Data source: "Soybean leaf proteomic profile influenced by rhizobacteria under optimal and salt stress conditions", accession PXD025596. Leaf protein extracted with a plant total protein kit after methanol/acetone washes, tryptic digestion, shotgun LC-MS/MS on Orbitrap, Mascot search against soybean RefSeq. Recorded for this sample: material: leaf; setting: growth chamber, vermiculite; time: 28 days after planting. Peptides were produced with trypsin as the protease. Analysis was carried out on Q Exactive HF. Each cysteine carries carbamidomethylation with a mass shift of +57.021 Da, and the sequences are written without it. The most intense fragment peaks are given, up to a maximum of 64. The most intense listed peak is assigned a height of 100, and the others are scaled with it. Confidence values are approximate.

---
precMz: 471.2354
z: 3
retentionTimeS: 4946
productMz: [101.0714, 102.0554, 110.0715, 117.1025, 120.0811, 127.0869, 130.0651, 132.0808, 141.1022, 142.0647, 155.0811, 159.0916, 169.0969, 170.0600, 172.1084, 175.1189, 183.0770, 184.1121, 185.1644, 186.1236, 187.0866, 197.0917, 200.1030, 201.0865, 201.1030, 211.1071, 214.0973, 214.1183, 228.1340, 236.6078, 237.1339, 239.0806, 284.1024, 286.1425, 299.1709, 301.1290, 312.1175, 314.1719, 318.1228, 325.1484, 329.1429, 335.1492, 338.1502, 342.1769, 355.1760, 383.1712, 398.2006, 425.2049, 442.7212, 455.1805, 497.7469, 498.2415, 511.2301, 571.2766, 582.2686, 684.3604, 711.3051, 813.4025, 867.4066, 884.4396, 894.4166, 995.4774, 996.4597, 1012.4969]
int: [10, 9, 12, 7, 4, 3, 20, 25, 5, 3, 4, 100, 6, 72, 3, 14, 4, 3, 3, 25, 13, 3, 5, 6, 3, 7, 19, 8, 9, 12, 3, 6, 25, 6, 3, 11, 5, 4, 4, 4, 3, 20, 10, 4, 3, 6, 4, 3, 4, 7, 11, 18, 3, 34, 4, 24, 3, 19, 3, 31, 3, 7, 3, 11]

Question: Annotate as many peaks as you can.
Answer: y1 175.1189, y2 335.1492, y3^2+ 236.6078, y4 571.2766, y4^2+ 286.1425, y5 684.3604, y6 813.4025, y7 884.4396, y7^2+ 442.7212, y8 1012.4969, b2 301.1290, y2-NH3 318.1228, y3-NH3 455.1805, y6-H2O^2+ 398.2006, y7-NH3 867.4066, y8-NH3 995.4774, y8-H2O^2+ 497.7469, y8-NH3^2+ 498.2415, b2-NH3 284.1024, b3-NH3 383.1712, b4-NH3 511.2301, b5-NH3 582.2686, b6-NH3 711.3051, int. QA-CO 172.1084, int. AE-H2O 183.0770, int. NV-CO 186.1236, int. QA 200.1030, int. AE 201.0865, int. NV 214.1183, int. VQ 228.1340, int. VH 237.1339, int. VQA 299.1709, int. AEL 314.1719, int. QAE 329.1429, int. NVQ 342.1769, Q immonium 101.0714, E immonium 102.0554, H immonium 110.0715, W immonium 159.0916

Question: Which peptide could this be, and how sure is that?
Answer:
1. WNVQAELVHCR (0.99)